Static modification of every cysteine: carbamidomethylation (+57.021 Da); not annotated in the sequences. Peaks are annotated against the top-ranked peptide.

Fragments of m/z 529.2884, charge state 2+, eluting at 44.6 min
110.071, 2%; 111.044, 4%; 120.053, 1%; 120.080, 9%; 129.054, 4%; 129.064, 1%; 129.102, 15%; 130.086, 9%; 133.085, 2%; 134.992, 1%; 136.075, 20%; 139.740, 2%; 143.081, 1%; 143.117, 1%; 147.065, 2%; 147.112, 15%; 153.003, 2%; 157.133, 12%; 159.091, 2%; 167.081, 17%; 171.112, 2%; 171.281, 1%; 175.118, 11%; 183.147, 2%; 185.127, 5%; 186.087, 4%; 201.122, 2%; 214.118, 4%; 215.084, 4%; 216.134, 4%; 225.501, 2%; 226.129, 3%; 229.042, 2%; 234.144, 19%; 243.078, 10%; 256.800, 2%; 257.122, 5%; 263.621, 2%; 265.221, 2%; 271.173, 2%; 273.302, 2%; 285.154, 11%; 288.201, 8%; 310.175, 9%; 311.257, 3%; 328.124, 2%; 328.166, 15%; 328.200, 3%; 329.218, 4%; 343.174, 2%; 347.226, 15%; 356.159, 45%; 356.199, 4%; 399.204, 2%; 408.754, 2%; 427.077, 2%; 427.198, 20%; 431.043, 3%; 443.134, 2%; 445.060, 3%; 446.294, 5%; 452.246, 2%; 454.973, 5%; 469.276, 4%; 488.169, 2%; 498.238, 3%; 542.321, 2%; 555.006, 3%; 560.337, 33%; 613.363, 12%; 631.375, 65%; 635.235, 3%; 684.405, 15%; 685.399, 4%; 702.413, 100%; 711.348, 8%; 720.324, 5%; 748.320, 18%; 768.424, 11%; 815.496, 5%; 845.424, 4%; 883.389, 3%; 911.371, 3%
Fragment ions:
147.112 → y1 +K
234.144 → y2 +S
347.226 → y3 +L
446.294 → y4 +V
560.337 → y5 +N
631.375 → y6 +A
702.413 → y7 +A
815.496 → y8 +I
243.078 → b2 +[Gln->pyro-Glu]-QM
356.159 → b3 +I
427.198 → b4 +A
498.238 → b5 +A
711.348 → b7 +NV
129.102 → y1-H2O
130.086 → y1-NH3
216.134 → y2-H2O
329.218 → y3-H2O
542.321 → y5-H2O
613.363 → y6-H2O
684.405 → y7-H2O
215.084 → a2
328.166 → a3
399.204 → a4
143.081 → int AA
157.133 → int IA-CO
185.127 → int IA
186.087 → int AN
201.122 → int LS
214.118 → int NV
257.122 → int AAN
285.154 → int ANV
Proposed sequence: [Gln->pyro-Glu]-QMIAANVLSK - confident
Formula: C46H80N12O14S; Precursor error: -1.4 ppm; Explained intensity: 69%; Backbone bonds with an ion: 8 of 9; From protein: ATP-dependent RNA helicase DHX8 (DHX8, Q14562); Residues: 404-413; Taxon: Homo sapiens; Neutral mass: 1056.562 Da; Order not fixed by the main ion series: Q1-M2

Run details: Origin (species): Homo sapiens. Digestion was done with trypsin. Ion dissociation was performed by HCD.